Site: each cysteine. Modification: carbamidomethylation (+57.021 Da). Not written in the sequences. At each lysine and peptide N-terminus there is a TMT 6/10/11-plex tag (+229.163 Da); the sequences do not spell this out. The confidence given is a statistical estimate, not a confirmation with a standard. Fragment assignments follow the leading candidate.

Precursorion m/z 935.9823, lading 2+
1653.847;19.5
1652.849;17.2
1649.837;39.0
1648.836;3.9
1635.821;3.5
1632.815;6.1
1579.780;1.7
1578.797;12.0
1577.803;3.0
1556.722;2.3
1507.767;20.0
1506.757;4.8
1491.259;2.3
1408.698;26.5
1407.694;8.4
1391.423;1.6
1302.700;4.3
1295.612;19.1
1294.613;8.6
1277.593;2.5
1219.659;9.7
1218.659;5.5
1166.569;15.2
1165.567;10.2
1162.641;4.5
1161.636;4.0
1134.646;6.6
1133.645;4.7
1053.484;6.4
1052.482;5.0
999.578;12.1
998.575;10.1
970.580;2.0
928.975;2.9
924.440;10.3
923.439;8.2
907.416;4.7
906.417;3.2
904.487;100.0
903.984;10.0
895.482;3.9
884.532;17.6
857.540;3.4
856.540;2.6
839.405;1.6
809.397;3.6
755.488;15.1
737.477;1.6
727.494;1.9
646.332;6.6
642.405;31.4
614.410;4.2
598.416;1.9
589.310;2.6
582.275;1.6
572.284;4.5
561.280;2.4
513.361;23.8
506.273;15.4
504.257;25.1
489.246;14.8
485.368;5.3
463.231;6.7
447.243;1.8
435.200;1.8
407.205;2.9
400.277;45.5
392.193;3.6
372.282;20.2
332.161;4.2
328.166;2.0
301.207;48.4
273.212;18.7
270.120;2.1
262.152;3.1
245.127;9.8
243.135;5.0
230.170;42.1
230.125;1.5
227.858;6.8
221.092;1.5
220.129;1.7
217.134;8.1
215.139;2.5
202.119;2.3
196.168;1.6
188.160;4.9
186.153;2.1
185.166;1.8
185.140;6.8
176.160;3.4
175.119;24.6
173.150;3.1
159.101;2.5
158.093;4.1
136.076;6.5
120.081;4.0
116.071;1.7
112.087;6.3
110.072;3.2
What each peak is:
- 301.207: b(1)
- 400.277: b(2)
- 230.170: whole tag
- 642.405: b(4)
- 175.119: y(1)
- 513.361: b(3)
- 372.282: a(2)
- 273.212: a(1)
- 884.532: b(6)
- 506.273: y(4)
- 755.488: b(5)
- 489.246: y(4)-NH3
- 999.578: b(7) iso1
- 1165.567: y(10)-CH4SO
- 998.575: b(7)
- 903.984: prec-CH4SO++
- 245.127: y(2)-NH3
- 1294.613: y(11)-CH4SO
- 1407.694: y(12)-CH4SO
- 923.439: y(8)-CH4SO
- 646.332: y(6)-CH4SO
- 136.076: Imm-Y
- 1053.484: y(9)-CH4SO iso1
- 112.087: Imm-R-NH3
- 1218.659: b(9)
- 485.368: a(3)
- 1052.482: y(9)-CH4SO
- 1506.757: y(13)-CH4SO
- 1133.645: a(8)
- 1162.641: b(8) iso1
- 614.410: a(4)
- 332.161: internal-PFS
- 158.093: y(1)-NH3
- 1161.636: b(8)
- 120.081: Imm-F
- 809.397: y(7)-CH4SO
- 392.193: y(3)-NH3
- 262.152: y(2)
- 589.310: y(5)-CH4SO
- 856.540: a(6)
- 970.580: a(7)
- 727.494: a(5)
- 737.477: b(5)-H2O
Potential peptides:
#1 AVIELENYGM(+15.99)PFSR, firm
Elemental formula: C81[13C]4H132N19[15N]O25S; Theoretical neutral mass: 1869.9498 Da; Mass error: +0.1 ppm; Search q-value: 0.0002; Protein: Succinate dehydrogenase [ubiquinone] flavoprotein subunit, mitochondrial (SdhA, Q94523); Protein's organism: Drosophila melanogaster; Measured neutral mass: 1869.950 Da; Order taken from the database: P11-F12

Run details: The sample was obtained from Drosophila melanogaster. Recorded for this sample: extract: iPOND streptavidin pull-down of EdU-labelled nascent chromatin; multiplexed conditions: EdU pulse and thymidine chase replicates. Peptides were generated by digestion with trypsin. The technique used to fragment the peptides was HCD.